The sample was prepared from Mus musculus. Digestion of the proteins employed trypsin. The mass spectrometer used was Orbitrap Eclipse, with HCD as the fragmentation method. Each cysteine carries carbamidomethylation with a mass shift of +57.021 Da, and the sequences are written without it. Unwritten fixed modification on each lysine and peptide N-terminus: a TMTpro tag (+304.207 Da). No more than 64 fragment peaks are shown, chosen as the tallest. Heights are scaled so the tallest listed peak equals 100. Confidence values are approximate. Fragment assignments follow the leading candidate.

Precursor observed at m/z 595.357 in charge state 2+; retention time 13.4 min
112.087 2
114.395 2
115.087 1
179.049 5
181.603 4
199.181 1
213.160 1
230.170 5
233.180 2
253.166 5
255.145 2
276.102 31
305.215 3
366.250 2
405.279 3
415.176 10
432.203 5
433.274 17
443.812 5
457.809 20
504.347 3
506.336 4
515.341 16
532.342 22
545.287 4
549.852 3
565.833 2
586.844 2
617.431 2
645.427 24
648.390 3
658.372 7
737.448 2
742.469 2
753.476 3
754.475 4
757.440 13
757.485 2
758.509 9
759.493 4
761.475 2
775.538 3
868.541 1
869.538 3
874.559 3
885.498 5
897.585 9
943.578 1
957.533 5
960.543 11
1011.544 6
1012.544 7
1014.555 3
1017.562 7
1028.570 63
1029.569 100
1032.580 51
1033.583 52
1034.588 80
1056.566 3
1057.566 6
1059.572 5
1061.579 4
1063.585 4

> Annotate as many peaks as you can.
179.049,y1+
276.102,y2+
432.203,y3+
545.287,y4+
658.372,y5+
757.440,y6+
433.274,b1+
532.342,b2+
645.427,b3+
758.509,b4+
457.809,b5++
506.336,b6++
415.176,y3-NH3+
897.585,b5-NH3+
405.279,a1+
504.347,a2+
617.431,a3+
586.844,p-NH3++
112.087,imm. R-NH3
305.215,cleaved tag

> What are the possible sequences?
QVLIRPC, firm, 99%

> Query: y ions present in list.
y1, y2, y3, y4, y5 and y6.

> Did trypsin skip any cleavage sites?
No missed sites.

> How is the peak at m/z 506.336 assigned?
That's b6++ at m/z 506.336, in other words the first 6 residues (QVLIRP), charge 2+.